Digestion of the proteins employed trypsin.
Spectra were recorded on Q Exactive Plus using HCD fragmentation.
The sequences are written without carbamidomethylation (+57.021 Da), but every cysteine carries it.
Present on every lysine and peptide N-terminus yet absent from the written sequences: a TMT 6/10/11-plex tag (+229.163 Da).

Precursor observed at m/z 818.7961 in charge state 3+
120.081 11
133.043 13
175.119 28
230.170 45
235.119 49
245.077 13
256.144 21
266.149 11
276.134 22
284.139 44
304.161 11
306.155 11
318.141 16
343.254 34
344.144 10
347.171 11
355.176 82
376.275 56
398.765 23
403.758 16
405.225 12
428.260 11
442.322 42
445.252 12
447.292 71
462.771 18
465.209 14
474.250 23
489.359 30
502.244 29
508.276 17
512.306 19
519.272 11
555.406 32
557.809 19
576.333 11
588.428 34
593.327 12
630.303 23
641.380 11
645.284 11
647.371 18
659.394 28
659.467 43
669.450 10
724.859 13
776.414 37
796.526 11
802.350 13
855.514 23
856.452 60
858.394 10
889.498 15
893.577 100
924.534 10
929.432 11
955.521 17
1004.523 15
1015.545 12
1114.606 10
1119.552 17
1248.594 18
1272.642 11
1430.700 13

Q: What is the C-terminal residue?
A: It is lysine (K).

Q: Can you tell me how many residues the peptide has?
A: It has 19 residues.

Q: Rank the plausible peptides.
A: FGAAAELDDEVTIPHAVIK [almost certain, 99%]

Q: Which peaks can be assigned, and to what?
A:
120.081 Imm-F
230.170 whole tag
306.155 internal-PHA
344.144 internal-LDD
376.275 y1+
398.765 y5++
405.225 internal-PHAV
447.292 y6++
489.359 y2+
576.333 b4+
588.428 y3+
647.371 b5+
659.467 y4+
776.414 b6+
796.526 y5+
889.498 b7+
893.577 y6+
1004.523 b8+
1119.552 b9+
1248.594 b10+
1430.700 b12-H2O+

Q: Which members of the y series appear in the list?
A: y1, y2, y3, y4, y5 and y6.

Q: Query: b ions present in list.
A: b4, b5, b6, b7, b8, b9 and b10.

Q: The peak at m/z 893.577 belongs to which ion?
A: The peak at m/z 893.577 comes from y6+, that is, the last 6 residues (PHAVIK), charge 1+.

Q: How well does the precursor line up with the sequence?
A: m/z (calc) = 818.7930; error = +3.8 ppm.